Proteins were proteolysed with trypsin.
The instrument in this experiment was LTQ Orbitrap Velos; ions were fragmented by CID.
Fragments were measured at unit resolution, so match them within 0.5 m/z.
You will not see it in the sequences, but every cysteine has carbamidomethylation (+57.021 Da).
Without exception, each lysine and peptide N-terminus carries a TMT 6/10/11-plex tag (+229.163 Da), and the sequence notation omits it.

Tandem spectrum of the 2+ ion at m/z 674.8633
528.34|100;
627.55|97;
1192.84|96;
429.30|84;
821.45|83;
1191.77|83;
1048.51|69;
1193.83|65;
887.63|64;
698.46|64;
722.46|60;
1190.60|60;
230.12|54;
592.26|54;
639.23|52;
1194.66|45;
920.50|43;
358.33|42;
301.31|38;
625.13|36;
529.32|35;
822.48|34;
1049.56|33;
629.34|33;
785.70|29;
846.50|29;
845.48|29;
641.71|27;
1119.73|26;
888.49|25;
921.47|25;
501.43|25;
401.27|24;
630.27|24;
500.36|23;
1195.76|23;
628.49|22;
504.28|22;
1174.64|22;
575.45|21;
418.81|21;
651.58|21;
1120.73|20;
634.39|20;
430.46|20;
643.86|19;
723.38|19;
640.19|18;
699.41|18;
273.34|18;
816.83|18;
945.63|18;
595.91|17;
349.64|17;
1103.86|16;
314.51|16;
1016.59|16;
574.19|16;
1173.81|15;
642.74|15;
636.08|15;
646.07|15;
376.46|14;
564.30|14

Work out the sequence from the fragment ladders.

Taking the precursor at m/z 674.8633 with its charge of 2+, we get a neutral mass of 1347.712 Da.

y series, reading in from the C-terminus, initial value water plus a proton (19.018):
y? 564.30: +545.28 = residues left unassigned
y? 722.46: +158.16 = possibly A + S, or G + T
y? 821.45: +98.99 = V
y? 920.50: +99.05 = V
y? 1048.51: +128.01 = possibly Q, or A + G
Final y -> MH+: 300.21 = A with the terminal +229.16

b-ion series, N-terminus onward, starting at 1.007 (a proton):
b1 301.31: +300.30 = A with the terminal +229.16
b2 358.33: +57.02 = G
b3 429.30: +70.97 = A
b4 528.34: +99.04 = V
b5 627.55: +99.21 = V
b6 698.46: +70.91 = A
b8 945.63: +247.17 = possibly C(+57.02) + S
b9 1016.59: +70.96 = A
b11 1174.64: +158.05 = possibly A + S, or G + T
What is left from the last b ion to MH+ less water: 156.07 = R

Given the precursor mass, the b ion at 698.46 and the y ion at 564.30 break bonds that are 86.97 apart: S
Given the precursor mass, the b ion at 945.63 and the y ion at 564.30 break bonds that are 160.20 apart: C(+57.02)

Partial sequence: AGAVVASCA(158.05 Da)R.

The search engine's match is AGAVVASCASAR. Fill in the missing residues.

SA accounts for the 158.05 gap (calc. 158.069).
Its calculated mass is 1347.713 Da, and the precursor gives 1347.712.

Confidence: firm
Peak assignments: b4 528.34 | b5 627.55 | b3 429.30 | y8 821.45 | y11 1048.51 | b6 698.46 | y7 722.46 | y9 920.50 | b2 358.33 | b1 301.31 | b4 isotope 529.32 | y8 isotope 822.48 | y11 isotope 1049.56 | y9 isotope 921.47 | a3 401.27 | a4 500.36 | b5 isotope 628.49 | b11 1174.64 | b3 isotope 430.46 | y7 isotope 723.38 | b6 isotope 699.41 | a1 273.34 | b8 945.63 | b9 1016.59 | y5 564.30